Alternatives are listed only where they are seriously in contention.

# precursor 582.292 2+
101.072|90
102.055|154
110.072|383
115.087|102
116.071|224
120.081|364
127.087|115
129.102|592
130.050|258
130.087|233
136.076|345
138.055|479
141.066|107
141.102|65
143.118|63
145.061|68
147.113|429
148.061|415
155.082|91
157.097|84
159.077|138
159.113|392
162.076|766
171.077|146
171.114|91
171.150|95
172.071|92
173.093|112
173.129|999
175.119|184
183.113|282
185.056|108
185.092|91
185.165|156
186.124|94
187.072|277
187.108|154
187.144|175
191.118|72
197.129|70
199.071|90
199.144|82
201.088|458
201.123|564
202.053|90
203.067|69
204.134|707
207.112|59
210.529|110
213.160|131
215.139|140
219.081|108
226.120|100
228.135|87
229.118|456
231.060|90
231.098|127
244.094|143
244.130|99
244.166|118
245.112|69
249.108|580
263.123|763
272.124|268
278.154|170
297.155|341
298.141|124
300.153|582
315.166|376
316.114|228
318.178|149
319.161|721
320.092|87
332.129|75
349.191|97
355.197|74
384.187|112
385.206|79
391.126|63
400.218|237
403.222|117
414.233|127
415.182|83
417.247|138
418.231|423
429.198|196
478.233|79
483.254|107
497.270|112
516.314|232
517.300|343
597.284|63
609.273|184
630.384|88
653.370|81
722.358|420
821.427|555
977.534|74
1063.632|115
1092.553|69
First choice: AN(deam)GVVLMEAMK
Conf.: 90%
Formula: C49H86N12O16S2; Bond coverage: 10 of 10; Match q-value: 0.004; Protein match: scyllo-inositol 2-dehydrogenase (NADP(+)) IolU (iolU, O05265); Taxon: Bacillus subtilis; Neutral mass: 1162.569 Da; Order not shown by the fragments: none
Peaks accounted for: {"147.113": "y1", "278.154": "y2", "349.191": "y3", "478.233": "y4", "609.273": "y5", "722.358": "y6", "821.427": "y7", "1092.553": "y10", "187.072": "b2", "244.094": "b3", "129.102": "y1-H2O", "130.087": "y1-NH3", "159.077": "a2", "102.055": "E immonium"}

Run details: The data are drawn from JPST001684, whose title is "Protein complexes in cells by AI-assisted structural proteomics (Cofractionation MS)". Sample origin: Bacillus subtilis subsp. subtilis str. 168. Experimental condition: strain: 168. The digest was prepared with trypsin. Spectra from Q Exactive.